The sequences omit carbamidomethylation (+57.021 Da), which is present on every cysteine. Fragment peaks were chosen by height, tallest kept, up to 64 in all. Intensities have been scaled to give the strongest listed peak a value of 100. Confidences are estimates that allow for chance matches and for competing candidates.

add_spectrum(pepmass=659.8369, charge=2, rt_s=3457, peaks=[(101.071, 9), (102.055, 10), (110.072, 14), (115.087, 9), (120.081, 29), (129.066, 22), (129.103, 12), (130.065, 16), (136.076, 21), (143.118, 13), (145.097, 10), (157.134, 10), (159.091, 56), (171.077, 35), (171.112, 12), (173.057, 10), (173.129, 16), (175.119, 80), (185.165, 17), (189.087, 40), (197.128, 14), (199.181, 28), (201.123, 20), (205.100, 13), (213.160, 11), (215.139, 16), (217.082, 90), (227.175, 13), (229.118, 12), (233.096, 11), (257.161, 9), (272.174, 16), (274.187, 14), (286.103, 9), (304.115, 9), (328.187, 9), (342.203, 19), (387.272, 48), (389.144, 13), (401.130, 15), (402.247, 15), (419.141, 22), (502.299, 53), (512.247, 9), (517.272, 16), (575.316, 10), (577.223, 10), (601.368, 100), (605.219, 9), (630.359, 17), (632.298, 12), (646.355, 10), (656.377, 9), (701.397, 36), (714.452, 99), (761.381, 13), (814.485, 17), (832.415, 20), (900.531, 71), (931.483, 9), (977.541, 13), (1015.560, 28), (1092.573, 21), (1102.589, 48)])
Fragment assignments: y1+ +R 175.119; y2+ +V 274.187; y3+ +I 387.272; y4+ +D 502.299; y5+ +V 601.368; y6+ +L 714.452; y7+ +W 900.531; y8+ +D 1015.560; y9+ +S 1102.589; b2+ +TD 217.082; b3+ +S 304.115; b4+ +D 419.141; b5+ +W 605.219; y2-NH3+ 257.161; b3-H2O+ 286.103; b4-H2O+ 401.130; a2+ 189.087; a5+ 577.223; int. LV-CO 185.165; int. DI-CO 201.123; int. LV 213.160; int. DI 229.118; int. LVD 328.187; int. SDW 389.144; immonium W 159.091
Best candidate: TDSDWLVDIVR (0.99)
PTMs: none
Formula: C58H91N15O20
Explained intensity: 60%
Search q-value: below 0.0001

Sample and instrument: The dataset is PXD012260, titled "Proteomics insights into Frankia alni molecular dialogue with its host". Species of origin: Frankia alni ACN14a. Sample conditions: strain: ACN14a. Cleaved with trypsin. Data were collected on Q Exactive.